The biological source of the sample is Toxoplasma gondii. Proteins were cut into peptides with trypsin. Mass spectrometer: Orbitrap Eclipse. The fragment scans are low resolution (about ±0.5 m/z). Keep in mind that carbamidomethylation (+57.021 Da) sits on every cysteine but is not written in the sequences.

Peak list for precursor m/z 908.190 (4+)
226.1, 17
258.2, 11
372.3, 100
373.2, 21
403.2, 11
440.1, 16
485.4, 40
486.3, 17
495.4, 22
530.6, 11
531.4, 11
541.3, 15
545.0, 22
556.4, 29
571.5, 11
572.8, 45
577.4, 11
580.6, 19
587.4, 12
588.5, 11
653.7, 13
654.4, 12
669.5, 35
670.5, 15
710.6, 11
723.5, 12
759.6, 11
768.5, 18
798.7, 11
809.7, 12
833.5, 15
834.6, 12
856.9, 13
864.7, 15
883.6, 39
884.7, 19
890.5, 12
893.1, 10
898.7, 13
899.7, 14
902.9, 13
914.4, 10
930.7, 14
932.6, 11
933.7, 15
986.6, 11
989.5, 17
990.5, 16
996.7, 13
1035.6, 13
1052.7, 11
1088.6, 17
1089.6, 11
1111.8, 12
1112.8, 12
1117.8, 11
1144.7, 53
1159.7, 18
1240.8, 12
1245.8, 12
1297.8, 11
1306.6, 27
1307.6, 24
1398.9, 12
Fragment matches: 372.3 y3 +PQK, 485.4 y4 +L, 556.4 y5 +A, 669.5 y6 +I, 768.5 y7 +V, 883.6 y8 +D, 996.7 y9 +I, 1111.8 y10 +D, 1240.8 y11 +E, 1297.8 y12 +G, 1398.9 y13 +T, 403.2 b4, 989.5 b9, 495.4 b9^2+, 1088.6 b10 +V, 545.0 b10^2+, 1159.7 b11 +A, 580.6 b11^2+, 1306.6 b12 +M(ox), 809.7 b15^2+ +PLT, 258.2 y2-17, 373.2 y3 isotope, 486.3 y4 isotope, 670.5 y6 isotope, 884.7 y8 isotope, 1089.6 b10 isotope, 1307.6 b12 isotope
Sequence: TDGEKSDQQVAM(ox)PLTQIDEETGEDIDVIALPQK
Conf.: 99%
PTMs: oxidation on M12
Formula: C152H249N39O61S
From protein: Uncharacterized protein (TGME49_214880, S8GDJ8)
Residues: 620-652
Organism: Toxoplasma gondii
Precursor neutral mass: 3628.731 Da